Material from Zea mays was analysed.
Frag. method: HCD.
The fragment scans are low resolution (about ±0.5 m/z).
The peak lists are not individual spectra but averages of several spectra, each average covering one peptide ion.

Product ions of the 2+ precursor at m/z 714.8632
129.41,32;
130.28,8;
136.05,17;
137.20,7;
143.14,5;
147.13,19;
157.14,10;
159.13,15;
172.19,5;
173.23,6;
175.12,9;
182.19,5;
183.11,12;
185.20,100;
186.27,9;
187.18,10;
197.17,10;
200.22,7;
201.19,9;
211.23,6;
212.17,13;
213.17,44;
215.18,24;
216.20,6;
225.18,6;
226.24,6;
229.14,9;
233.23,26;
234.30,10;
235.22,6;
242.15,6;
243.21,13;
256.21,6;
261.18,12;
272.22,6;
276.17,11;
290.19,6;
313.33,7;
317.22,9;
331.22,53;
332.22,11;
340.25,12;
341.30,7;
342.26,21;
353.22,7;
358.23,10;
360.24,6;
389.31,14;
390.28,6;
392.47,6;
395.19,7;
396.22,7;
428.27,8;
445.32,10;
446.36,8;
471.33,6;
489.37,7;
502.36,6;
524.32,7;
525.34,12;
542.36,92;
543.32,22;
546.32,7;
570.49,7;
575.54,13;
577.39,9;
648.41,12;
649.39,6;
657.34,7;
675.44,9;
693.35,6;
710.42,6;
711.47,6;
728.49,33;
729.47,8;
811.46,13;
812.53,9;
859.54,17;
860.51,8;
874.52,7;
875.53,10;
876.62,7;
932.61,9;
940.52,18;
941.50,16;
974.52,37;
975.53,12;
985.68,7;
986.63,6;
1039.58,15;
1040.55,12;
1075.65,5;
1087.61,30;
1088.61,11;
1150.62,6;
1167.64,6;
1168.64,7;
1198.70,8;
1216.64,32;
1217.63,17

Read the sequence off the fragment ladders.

A neutral mass of 1427.712 Da follows from the precursor at m/z 714.8632 with charge 2+.

Take water plus a proton (19.018) as the start and read the y series from the C-terminus:
y1 147.13: +128.11 = K/Q
y3 331.22: +184.09 = possibly A + L/I, or P + S (order not shown)
y4 445.32: +114.10 = N
y5 542.36: +97.04 = P
y6 728.49: +186.13 = W
y7 859.54: +131.05 = M
y8 974.52: +114.98 = D
y9 1087.61: +113.09 = L/I
y10 1216.64: +129.03 = E
The gap from the last y ion to the whole peptide (MH+) is 212.08, which corresponds to possibly D + P, or L/I + V (order not shown)

From a start of one proton (1.007), the b ions read from the N-terminal end:
b2 213.17: +212.16 = possibly D + P, or L/I + V (order not shown)
b3 342.26: +129.09 = E
b5 570.49: +228.23 = possibly D + L/I, or E + V, or M + P, or N + N (order not shown)

Putting the steps together: <gap 212.16>ELDMWPN<gap 184.09>(K/Q). This is not a full sequence. Any L could be I.

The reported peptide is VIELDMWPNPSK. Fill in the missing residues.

The gap of 212.16 is VI, calculated 212.152.
The gap of 184.09 is PS, calculated 184.085.
The whole peptide comes to 1427.712 Da, against 1427.712 measured.

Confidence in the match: 0.99
Assignments: 185.20 -> a2 | 542.36 -> y5 | 331.22 -> y3 | 213.17 -> b2 | 974.52 -> y8 | 728.49 -> y6 | 1216.64 -> y10 | 1087.61 -> y9 | 543.32 -> y5 13C | 342.26 -> b3 | 147.13 -> y1 | 859.54 -> y7 | 1217.63 -> y10 13C | 159.13 -> Imm-W | 525.34 -> y5-NH3 | 975.53 -> y8 13C | 1088.61 -> y9 13C | 445.32 -> y4 | 428.27 -> y4-NH3 | 860.51 -> y7 13C | 729.47 -> y6 13C | 313.33 -> y3-H2O | 570.49 -> b5 | 524.32 -> y5-H2O | 711.47 -> y6-NH3 | 1167.64 -> a10 | 710.42 -> y6-H2O